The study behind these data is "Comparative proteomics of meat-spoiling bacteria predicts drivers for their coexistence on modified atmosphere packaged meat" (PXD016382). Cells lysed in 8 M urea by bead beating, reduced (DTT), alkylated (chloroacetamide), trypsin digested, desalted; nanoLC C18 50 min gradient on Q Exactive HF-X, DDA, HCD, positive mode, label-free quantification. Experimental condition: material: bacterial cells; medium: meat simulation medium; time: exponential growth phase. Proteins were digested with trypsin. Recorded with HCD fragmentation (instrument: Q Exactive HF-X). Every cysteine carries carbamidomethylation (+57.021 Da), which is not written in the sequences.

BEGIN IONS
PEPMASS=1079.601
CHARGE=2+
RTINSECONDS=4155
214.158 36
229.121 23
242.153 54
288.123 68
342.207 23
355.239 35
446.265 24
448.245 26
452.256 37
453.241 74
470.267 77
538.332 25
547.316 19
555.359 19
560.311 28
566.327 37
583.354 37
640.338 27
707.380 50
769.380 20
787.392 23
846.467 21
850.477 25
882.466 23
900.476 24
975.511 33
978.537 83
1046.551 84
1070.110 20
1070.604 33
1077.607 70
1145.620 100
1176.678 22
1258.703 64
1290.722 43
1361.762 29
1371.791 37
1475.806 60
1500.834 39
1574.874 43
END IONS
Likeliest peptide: TDAVGTLELIVAEDALVDSVK
Posterior probability: 90%
Modifications: none; Chemical formula: C94H160N22O35; Calculated monoisotopic mass: 2157.1416 Da; Matched intensity: 38%; Bond coverage: 10 of 20; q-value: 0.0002; Protein match: Alanine--tRNA ligase (alaS, A0AAW9K365); Protein positions: 466-486; Measured neutral mass: 2157.187 Da
Fragment assignments:
288.123  b3+
448.245  y4+
547.316  y5+
640.338  b7-H2O+
769.380  b8-H2O+
787.392  b8+
846.467  y8+
882.466  b9-H2O+
900.476  b9+
975.511  y9+
1046.551  y10+
1145.620  y11+
1258.703  y12+
1371.791  y13+
1500.834  y14+